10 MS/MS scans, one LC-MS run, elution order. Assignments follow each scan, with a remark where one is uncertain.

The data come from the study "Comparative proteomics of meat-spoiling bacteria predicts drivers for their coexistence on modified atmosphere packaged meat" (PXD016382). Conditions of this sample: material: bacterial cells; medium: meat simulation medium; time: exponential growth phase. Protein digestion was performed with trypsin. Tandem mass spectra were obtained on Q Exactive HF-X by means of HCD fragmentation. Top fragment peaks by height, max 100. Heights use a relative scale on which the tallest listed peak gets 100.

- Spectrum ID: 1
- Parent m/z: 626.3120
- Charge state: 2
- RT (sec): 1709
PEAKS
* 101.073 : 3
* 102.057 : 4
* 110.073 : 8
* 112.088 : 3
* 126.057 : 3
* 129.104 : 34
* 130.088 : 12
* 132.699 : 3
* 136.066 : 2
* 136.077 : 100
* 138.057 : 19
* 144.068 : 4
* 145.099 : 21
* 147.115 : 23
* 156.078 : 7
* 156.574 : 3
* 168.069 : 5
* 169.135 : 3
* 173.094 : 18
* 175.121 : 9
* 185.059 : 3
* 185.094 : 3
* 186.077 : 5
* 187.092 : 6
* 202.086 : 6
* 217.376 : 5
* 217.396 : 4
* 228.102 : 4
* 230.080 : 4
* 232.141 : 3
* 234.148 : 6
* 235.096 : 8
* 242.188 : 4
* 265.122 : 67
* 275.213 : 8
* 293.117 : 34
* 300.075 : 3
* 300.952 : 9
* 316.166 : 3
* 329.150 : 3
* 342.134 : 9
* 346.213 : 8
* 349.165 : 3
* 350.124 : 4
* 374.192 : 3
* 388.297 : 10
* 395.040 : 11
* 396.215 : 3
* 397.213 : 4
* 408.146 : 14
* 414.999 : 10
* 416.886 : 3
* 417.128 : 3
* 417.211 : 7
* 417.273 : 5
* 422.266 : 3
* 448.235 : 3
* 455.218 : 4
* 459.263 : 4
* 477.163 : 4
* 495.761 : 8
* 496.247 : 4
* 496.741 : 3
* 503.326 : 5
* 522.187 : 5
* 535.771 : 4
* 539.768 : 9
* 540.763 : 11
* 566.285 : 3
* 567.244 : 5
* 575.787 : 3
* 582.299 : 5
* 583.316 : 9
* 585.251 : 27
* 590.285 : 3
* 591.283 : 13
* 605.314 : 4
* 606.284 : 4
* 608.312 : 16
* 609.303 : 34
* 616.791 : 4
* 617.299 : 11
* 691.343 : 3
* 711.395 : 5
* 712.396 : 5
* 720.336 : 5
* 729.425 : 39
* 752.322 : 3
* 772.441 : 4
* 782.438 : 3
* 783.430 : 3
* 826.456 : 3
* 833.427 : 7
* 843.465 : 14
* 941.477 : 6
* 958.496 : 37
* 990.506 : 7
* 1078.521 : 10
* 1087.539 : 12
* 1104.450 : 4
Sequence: YEDNPEDLKK picked at isotope +1
Assignment confidence: high
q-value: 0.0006
From protein: Methylenetetrahydrofolate reductase (KII88_03710, A0AB35FYJ7)
Residues: 238-247
Matched peaks:
136.077 immonium Y
265.122 a2
729.425 y6
958.496 y8
293.117 b2
129.104 y1-H2O
147.115 y1
408.146 b3
843.465 y7
130.088 y1-NH3
1087.539 y9
617.299 prec-NH3++
388.297 y3
342.134 int. PED
583.316 int. PEDLK
275.213 y2
941.477 y8-NH3
202.086 int. DN-CO
712.396 y6-NH3
522.187 b4
503.326 y4
455.218 int. PEDL
242.188 int. LK
102.057 immonium E
230.080 int. DN

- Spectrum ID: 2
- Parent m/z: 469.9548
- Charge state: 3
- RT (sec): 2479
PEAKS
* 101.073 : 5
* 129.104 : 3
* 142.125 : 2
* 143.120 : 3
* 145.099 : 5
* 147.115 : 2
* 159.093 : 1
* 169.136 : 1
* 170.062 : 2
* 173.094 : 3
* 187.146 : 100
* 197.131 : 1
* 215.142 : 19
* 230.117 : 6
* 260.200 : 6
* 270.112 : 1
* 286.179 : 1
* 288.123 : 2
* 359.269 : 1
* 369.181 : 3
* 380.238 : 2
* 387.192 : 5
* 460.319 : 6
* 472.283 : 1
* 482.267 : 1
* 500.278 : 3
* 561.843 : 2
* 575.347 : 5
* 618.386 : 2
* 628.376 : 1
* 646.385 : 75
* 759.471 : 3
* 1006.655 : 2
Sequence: TIAKQDHQLILK
Assignment confidence: medium
Matched peaks:
187.146 y3++
215.142 b2
260.200 y2
101.073 immonium Q
129.104 y1-H2O
147.115 y1
561.843 y9++
197.131 b2-H2O
286.179 b3

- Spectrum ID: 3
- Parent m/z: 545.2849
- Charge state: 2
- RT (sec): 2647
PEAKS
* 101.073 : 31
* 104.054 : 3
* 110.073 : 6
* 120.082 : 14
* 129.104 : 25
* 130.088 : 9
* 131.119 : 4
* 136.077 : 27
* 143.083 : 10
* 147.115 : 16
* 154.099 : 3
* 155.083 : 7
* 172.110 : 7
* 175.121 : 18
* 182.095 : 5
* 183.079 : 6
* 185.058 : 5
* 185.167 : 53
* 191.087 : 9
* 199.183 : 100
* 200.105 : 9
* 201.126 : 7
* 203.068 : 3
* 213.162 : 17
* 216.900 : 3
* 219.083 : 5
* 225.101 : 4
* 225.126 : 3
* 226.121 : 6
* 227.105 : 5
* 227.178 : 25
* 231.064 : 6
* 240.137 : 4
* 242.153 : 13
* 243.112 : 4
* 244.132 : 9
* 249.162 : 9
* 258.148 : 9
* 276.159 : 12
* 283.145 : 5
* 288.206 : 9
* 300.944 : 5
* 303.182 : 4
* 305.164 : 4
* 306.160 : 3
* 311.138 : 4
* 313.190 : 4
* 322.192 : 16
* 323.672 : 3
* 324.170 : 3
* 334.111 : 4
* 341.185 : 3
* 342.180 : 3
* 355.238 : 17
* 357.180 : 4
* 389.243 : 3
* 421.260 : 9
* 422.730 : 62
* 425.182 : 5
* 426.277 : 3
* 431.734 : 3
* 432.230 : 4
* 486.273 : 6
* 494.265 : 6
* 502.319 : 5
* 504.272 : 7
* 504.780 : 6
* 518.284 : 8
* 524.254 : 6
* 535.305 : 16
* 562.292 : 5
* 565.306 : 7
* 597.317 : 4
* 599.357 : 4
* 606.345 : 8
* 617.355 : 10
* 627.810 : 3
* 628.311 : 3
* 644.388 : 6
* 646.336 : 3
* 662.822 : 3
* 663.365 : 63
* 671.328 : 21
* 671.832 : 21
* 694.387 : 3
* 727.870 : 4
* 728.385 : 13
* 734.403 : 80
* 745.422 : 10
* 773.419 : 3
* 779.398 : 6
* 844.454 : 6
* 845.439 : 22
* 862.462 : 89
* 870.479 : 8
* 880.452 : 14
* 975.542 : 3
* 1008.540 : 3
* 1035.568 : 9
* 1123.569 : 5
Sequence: DDIQIDIEK picked at isotope +1
Assignment confidence: fairly high
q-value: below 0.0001
Matched peaks:
101.073 immonium Q
129.104 y1-H2O
147.115 y1
728.385 y6-NH3
276.159 y2
617.355 y5
745.422 y6
258.148 y2-H2O
130.088 y1-NH3
504.272 y4
231.064 b2
389.243 y3
203.068 a2

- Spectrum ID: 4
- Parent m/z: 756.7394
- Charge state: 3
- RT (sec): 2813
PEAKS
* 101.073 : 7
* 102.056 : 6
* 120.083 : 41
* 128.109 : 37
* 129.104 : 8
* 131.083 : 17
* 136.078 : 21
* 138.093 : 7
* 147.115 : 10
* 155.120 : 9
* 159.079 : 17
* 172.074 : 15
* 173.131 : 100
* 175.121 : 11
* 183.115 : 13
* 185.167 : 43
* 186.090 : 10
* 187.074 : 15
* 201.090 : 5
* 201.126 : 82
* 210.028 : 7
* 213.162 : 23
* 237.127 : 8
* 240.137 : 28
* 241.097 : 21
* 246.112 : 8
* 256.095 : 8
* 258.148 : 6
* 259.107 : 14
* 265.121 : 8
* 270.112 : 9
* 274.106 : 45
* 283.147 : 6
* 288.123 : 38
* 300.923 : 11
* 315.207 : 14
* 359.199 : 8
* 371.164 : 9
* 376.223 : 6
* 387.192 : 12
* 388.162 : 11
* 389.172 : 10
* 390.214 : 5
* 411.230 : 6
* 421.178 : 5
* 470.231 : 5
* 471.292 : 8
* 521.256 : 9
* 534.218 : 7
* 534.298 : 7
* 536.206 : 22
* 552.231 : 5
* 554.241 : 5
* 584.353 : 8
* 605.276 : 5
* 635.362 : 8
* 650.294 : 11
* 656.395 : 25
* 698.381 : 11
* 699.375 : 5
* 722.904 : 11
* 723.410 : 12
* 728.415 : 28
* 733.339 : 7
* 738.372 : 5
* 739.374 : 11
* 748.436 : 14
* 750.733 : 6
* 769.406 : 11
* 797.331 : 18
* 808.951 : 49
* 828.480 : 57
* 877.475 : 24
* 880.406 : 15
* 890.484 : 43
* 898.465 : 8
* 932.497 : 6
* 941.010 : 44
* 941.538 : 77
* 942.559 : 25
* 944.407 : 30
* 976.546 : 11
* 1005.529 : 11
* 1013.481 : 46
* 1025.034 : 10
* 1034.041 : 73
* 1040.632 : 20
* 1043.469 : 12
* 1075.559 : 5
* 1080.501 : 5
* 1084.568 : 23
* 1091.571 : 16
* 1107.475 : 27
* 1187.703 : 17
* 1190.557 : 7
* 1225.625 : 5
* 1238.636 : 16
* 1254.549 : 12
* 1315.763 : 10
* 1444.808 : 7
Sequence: VTGETYTAEQFVIATGQRPAK picked at isotope +1
Assignment confidence: high
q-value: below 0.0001
From protein: NAD(P)/FAD-dependent oxidoreductase (KIJ07_01165, A0ABS7V1U9)
Residues: 121-141
Matched peaks:
173.131 a2
201.126 b2
1034.041 y19++
828.480 y8
808.951 y15++
941.010 y17++
890.484 y16++
185.167 int. VI-CO
120.083 immonium F
288.123 int. TGE
240.137 b3-H2O
656.395 y6
1084.568 y20++
213.162 int. VI
136.078 immonium Y
1040.632 y10
159.079 int. TG
131.083 int. TG-CO
1187.703 y11
187.074 int. GE
315.207 y3
183.115 b2-H2O
387.192 b4
723.410 y13++ 13C
722.904 y13++
1005.529 y18++
186.090 int. GQ
1025.034 y19-H2O++
389.172 int. TGET
147.115 y1
1315.763 y12
270.112 int. TGE-H2O
237.127 int. TY-CO
129.104 y1-H2O
265.121 int. TY
359.199 a4
1444.808 y13
101.073 immonium Q
102.056 immonium E
258.148 b3
932.497 y17-NH3++
750.733 prec-NH3+++
1075.559 y20-H2O++
470.231 b5-H2O
1080.501 b10
201.090 int. AE

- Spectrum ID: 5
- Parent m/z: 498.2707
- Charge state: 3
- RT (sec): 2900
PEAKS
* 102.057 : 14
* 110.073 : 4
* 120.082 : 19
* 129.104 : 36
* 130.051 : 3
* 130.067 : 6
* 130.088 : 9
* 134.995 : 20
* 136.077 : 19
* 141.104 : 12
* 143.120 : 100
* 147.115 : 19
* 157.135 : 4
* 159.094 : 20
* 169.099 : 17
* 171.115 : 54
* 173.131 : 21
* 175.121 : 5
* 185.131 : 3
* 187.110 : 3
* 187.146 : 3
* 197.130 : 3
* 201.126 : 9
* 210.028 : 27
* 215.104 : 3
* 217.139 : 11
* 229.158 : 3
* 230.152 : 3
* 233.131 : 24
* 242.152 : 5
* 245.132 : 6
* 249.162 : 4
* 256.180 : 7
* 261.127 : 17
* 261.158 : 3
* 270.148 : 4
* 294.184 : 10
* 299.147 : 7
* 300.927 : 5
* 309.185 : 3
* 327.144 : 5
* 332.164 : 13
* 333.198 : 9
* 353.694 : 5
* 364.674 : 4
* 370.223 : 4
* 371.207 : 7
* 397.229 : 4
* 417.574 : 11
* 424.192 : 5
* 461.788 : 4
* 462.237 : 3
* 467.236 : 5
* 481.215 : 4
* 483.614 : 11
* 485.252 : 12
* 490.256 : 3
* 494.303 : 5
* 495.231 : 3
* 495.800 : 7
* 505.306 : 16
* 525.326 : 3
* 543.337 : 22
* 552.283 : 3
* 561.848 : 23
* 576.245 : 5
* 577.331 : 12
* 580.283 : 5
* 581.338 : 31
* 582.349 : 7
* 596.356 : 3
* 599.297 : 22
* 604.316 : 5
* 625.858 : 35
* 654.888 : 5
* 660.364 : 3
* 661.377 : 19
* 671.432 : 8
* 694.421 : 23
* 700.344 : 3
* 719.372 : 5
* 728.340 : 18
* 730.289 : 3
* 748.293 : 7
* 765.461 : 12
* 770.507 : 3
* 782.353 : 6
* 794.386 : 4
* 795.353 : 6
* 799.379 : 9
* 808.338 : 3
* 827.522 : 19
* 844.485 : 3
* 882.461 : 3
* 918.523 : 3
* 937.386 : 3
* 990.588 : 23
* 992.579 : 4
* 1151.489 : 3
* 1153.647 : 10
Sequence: RVNN[Deamidated]NEAISSLFK
Assignment confidence: low
Other contenders: RVN[Deamidated]NNEAISSLFK (low)
Same sequence; the site is what is uncertain.
Matched peaks (best match):
129.104 y1-H2O
581.338 y5
694.421 y6
599.297 b5
120.082 immonium F
147.115 y1
728.340 b6
102.057 immonium E
485.252 b4
765.461 y7
294.184 y2
130.088 y1-NH3
799.379 b7
256.180 b2
782.353 b7-NH3
494.303 y4
370.223 b3
364.674 b6++
700.344 a6

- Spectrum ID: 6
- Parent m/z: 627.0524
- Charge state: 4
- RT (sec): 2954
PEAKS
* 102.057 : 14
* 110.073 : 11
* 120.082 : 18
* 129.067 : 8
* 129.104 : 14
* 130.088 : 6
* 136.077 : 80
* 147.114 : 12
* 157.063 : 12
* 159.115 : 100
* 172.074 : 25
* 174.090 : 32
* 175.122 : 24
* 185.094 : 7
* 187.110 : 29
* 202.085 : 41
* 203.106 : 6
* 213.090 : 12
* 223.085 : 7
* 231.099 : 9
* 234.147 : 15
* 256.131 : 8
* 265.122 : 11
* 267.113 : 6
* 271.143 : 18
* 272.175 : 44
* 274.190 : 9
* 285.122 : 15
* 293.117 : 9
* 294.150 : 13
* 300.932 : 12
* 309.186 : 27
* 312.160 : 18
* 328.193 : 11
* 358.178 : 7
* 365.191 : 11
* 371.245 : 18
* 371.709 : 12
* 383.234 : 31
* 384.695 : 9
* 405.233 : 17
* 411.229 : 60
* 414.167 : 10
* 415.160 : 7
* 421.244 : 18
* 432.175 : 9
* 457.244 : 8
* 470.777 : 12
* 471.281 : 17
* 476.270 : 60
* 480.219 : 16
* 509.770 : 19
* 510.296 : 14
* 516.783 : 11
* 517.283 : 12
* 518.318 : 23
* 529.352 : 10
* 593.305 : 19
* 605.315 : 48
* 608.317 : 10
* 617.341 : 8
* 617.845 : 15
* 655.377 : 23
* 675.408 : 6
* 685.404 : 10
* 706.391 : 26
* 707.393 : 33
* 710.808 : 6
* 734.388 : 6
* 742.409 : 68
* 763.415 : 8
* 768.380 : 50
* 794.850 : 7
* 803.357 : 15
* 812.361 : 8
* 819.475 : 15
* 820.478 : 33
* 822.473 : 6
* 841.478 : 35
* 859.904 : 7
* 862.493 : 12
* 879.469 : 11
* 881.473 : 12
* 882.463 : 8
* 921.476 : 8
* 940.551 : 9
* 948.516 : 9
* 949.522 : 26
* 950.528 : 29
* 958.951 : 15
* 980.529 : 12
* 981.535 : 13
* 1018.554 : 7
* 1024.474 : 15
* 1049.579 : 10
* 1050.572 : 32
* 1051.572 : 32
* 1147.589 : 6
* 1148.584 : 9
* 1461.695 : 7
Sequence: SVGNVMGNFHPHGDSSIYEAMVR picked at isotope +1
Assignment confidence: high
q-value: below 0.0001
Matched peaks:
159.115 a2
136.077 immonium Y
476.270 y4
768.380 y6
605.315 y5
187.110 b2
175.122 y1
120.082 immonium F
271.143 int. VGN
405.233 y3
803.357 b16-H2O++
1024.474 y18++
958.951 y17++
102.057 immonium E
881.473 y7
110.073 immonium H
384.695 y6++
274.190 y2
812.361 b16++
457.244 b5
358.178 b4
859.904 b17-H2O++
1461.695 y13

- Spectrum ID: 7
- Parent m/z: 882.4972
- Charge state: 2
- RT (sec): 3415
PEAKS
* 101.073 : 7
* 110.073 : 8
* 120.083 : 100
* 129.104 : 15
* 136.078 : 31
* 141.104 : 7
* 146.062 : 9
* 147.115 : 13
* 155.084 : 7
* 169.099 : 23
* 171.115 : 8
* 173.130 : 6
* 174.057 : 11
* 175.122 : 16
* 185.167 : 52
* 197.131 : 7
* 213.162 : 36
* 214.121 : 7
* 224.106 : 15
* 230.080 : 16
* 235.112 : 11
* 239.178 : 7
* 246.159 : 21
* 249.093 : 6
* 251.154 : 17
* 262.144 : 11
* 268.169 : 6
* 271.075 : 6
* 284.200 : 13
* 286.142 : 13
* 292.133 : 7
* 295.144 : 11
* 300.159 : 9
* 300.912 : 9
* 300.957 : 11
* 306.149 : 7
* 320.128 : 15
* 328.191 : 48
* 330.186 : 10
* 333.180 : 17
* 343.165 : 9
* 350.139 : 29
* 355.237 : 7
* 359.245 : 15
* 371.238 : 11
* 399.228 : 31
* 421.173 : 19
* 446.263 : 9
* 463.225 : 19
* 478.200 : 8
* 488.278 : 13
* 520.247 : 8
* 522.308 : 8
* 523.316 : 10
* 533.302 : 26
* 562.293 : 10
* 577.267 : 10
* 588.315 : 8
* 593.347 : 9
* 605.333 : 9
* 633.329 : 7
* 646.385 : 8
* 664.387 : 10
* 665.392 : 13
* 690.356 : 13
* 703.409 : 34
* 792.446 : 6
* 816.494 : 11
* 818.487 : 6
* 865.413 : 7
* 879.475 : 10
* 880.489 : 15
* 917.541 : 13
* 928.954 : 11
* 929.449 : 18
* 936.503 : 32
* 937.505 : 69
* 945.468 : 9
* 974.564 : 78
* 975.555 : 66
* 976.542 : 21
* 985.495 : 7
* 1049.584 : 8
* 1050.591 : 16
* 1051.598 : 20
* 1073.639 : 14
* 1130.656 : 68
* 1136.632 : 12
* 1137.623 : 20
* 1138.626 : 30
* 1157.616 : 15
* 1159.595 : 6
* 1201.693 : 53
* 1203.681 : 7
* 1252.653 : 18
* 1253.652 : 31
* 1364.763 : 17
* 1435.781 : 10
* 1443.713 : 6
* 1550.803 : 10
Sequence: LVDAYAGVGTIGLSLADK picked at isotope +1
Assignment confidence: high
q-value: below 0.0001
Matched peaks:
974.564 y10
1130.656 y12
1201.693 y13
185.167 a2
328.191 b3
213.162 b2
703.409 y7
136.078 immonium Y
399.228 b4
350.139 int. DAY
533.302 y5
1364.763 y14
333.180 y3
129.104 y1-H2O
1073.639 y11
284.200 int. IGL
917.541 y9
147.115 y1
286.142 int. VDA
690.356 b7
816.494 y8
262.144 y2
562.293 b5
1435.781 y15
446.263 y4
300.159 int. LAD
605.333 a6
646.385 y6
292.133 int. YAG
214.121 int. GVG
306.149 int. AYA
633.329 b6

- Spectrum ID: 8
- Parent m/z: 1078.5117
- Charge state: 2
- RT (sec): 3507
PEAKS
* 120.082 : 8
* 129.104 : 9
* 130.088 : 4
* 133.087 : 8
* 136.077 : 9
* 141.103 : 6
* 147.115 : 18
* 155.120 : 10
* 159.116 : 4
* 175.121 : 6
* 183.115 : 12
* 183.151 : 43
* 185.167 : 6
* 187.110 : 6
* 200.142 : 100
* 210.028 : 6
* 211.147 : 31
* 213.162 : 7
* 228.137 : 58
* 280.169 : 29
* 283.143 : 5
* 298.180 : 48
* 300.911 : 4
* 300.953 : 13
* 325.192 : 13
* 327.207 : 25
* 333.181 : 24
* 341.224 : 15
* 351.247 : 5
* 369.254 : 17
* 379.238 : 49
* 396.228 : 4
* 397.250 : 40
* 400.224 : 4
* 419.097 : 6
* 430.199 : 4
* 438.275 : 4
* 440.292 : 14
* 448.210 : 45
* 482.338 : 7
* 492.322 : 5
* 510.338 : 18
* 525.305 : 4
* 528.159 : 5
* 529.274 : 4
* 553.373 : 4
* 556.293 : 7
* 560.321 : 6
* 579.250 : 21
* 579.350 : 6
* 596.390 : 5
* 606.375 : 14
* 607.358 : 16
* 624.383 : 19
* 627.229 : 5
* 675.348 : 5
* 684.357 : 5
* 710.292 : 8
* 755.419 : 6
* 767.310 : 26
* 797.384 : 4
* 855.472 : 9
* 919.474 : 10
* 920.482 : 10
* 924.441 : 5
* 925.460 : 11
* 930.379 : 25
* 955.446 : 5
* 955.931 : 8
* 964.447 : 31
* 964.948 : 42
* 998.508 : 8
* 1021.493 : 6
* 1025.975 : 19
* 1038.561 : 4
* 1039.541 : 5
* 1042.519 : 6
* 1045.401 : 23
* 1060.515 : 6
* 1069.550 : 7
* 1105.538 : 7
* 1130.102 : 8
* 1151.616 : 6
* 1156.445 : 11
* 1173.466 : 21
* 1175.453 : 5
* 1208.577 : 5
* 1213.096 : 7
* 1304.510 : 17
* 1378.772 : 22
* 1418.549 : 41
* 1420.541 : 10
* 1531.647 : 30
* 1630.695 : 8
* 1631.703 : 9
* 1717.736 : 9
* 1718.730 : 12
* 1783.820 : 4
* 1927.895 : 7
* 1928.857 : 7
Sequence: NIPLSVINMQDYGMMN[Deamidated]GEK picked at isotope +1
Assignment confidence: medium
Matched peaks:
200.142 a2
228.137 b2
298.180 int. PLS
448.210 y4
183.151 int. IP-CO
964.948 y17++ 13C
1418.549 y12
397.250 int. PLSV
964.447 y17++
211.147 int. IP
1531.647 y13
280.169 int. PLS-H2O
767.310 y7
930.379 y8
327.207 int. VIN
333.181 y3
1045.401 y9
1173.466 y10
579.250 y5
624.383 b6
147.115 y1
510.338 int. PLSVI
1304.510 y11
607.358 b6-NH3
606.375 b6-H2O
325.192 b3
1718.730 y15 13C
1156.445 y10-NH3
129.104 y1-H2O
1717.736 y15
1631.703 y14 13C
136.077 immonium Y
955.931 y17-NH3++
710.292 y6
1630.695 y14
1927.895 y17
213.162 int. VI
187.110 int. SV
185.167 int. VI-CO
955.446 y17-H2O++
130.088 y1-NH3
159.116 int. SV-CO
438.275 b4
525.305 b5
430.199 y4-H2O

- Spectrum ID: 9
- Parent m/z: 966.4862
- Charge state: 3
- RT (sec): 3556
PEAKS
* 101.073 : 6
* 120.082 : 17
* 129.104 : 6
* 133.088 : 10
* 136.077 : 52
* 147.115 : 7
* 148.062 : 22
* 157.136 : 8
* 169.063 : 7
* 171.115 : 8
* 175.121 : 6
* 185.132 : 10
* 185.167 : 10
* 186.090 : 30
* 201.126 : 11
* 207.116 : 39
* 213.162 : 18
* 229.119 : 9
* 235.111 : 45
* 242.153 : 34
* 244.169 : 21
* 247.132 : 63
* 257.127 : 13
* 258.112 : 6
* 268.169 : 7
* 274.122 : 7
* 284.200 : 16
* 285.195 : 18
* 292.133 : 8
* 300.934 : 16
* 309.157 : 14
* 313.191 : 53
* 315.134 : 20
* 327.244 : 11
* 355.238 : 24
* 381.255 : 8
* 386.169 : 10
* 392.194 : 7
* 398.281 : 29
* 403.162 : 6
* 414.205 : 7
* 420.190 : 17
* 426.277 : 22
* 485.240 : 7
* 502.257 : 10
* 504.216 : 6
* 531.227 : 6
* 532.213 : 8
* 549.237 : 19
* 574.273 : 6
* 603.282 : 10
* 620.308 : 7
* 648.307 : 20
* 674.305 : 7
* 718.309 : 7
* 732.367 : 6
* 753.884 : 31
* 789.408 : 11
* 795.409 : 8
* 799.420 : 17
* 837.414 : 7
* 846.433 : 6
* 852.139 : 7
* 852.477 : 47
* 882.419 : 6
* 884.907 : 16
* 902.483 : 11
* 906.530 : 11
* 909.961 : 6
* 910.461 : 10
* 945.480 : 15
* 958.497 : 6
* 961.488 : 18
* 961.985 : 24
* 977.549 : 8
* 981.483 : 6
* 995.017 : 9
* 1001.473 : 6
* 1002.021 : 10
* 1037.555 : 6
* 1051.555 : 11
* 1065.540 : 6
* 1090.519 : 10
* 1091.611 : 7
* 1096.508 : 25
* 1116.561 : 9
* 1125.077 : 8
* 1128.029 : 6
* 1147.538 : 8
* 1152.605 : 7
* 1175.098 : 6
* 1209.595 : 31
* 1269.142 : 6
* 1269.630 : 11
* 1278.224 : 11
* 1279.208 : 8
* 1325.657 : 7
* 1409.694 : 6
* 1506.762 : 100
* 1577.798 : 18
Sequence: YAGQEVSFEGTDYLALHEKDIVAIVE picked at isotope +1
Assignment confidence: fairly high
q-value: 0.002
Matched peaks:
247.132 y2
136.077 immonium Y
235.111 b2
207.116 a2
148.062 y1
648.307 b6
315.134 int. GQE
549.237 b5
420.190 b4
120.082 immonium F
284.200 int. IVA
257.127 int. AGQ
386.169 int. AGQE
229.119 y2-H2O
1116.561 y20-NH3++
292.133 b3
532.213 b5-NH3
1125.077 y20++
620.308 a6
718.309 b7-NH3
414.205 int. GQEV
1325.657 b24++
274.122 b3-H2O
101.073 immonium Q
403.162 b4-NH3
882.419 b8
531.227 b5-H2O

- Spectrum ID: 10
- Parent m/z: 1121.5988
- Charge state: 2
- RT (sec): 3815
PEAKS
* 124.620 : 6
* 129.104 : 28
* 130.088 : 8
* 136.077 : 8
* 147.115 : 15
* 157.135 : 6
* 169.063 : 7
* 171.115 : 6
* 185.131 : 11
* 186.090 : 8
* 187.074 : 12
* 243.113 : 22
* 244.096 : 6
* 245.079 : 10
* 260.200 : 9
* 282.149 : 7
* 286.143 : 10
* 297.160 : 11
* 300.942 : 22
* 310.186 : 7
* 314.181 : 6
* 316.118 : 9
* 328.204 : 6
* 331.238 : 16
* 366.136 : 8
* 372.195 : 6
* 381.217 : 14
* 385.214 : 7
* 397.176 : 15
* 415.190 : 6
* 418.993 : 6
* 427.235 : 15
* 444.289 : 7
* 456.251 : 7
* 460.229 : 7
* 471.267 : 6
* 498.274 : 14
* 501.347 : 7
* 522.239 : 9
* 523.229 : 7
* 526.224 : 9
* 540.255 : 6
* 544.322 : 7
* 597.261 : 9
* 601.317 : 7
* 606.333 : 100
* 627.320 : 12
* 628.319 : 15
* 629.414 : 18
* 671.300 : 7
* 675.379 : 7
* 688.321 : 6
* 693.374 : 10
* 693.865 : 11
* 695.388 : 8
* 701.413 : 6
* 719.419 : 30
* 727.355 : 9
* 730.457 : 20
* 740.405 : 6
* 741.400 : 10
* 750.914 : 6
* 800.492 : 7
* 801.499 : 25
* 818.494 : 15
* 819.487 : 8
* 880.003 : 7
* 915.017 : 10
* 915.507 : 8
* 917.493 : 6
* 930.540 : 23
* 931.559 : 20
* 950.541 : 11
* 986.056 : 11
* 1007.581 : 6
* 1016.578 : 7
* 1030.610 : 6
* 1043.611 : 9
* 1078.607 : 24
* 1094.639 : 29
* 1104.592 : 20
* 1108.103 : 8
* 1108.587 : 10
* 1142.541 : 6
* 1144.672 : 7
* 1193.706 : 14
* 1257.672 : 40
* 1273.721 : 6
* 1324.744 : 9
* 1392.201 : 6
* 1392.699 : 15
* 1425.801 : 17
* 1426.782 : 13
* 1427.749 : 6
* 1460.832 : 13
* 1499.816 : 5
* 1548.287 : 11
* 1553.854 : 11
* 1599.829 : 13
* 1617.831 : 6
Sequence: ANGLSNMQTMVYIVLPQAYK picked at isotope +1
Assignment confidence: fairly high
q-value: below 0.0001
Matched peaks:
606.333 y5
719.419 y6
1094.639 y9
129.104 y1-H2O
243.113 b3
1425.801 y12
147.115 y1
818.494 y7
1193.706 y10
381.217 y3
297.160 int. PQA
1553.854 y13
1324.744 y11
136.077 immonium Y
130.088 y1-NH3
186.090 b2
460.229 int. QTMV
169.063 b2-NH3
372.195 int. NGLS
688.321 b7
540.255 b6-NH3
1617.831 b15-H2O